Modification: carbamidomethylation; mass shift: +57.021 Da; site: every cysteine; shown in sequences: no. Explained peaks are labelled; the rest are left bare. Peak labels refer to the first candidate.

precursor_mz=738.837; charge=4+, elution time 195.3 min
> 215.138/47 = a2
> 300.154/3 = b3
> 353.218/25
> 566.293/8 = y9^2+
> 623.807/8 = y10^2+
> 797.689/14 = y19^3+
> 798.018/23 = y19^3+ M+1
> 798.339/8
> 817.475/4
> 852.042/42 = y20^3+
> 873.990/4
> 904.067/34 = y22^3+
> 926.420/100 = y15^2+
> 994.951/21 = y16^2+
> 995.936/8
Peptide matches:
#1 EIGVYCELHPFDMDDEAIREFNPR, probability 90%
Modifications: only the fixed ones
Elemental formula: C129H190N34O42S2
Theoretical neutral mass: 2951.3218 Da
Bond coverage: 8 of 23
From protein: GMP synthase [glutamine-hydrolyzing] (guaA, Q88P21)
Organism: Pseudomonas putida
Measured neutral mass: 2951.319 Da
Residues whose order the peaks leave open: E1-I2, C6-L8, P10-D14, E16-R24

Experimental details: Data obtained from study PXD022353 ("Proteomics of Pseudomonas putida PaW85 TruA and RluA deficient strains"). The biological source of the sample is Pseudomonas putida KT2440. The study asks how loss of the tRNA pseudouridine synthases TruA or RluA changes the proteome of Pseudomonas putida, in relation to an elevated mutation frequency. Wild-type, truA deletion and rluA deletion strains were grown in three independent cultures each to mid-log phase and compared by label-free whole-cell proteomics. Experimental condition: strain: PaW85 (KT2440 isogenic); material: whole cells; genotype: truA deletion; medium: M9 glucose + casamino acids; time: mid-log phase. Cleaved with trypsin. The instrument in this experiment was LTQ Orbitrap XL.